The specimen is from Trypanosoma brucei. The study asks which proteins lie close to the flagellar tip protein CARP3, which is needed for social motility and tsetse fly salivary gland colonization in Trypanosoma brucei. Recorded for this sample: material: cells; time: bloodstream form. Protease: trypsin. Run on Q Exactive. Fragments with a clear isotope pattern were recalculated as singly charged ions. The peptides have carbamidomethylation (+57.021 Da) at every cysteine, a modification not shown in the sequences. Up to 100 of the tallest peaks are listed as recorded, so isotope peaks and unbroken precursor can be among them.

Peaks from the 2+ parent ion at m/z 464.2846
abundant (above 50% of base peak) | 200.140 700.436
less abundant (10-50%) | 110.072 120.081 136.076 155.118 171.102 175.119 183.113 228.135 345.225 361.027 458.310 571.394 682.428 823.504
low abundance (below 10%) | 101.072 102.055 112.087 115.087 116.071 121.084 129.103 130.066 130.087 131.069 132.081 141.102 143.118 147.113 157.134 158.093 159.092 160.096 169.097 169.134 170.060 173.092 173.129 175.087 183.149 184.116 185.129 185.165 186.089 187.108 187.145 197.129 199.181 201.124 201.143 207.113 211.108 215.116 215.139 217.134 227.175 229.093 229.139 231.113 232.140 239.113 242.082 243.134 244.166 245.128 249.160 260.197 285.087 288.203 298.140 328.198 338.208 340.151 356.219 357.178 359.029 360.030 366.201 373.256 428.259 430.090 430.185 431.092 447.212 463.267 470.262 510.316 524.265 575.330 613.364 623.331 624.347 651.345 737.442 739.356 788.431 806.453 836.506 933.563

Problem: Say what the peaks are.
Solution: y1 +R = 175.12, y2 +G = 232.14, y3 +L = 345.23, y4 +L = 458.31, y5 +L = 571.39, y6 +E = 700.44, b2 +NI = 228.14, b3 +E = 357.18, b4 +L = 470.26, y1-17 = 158.09, y2-17 = 215.12, y3-17 = 328.20, y6-18 = 682.43, b2-17 = 211.11, b3-17 = 340.15, a2 = 200.14, int. LL-28 = 199.18, int. IE-28 = 215.14, int. LL = 227.18, int. IE = 243.13, int. IEL-18 = 338.21, int. IEL = 356.22, imm E = 102.06, imm R-17 = 112.09, a2 iso1 = 201.14, b2 iso1 = 229.14

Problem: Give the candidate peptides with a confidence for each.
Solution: NIELLLGR (very high, 99%)

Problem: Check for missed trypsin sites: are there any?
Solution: None.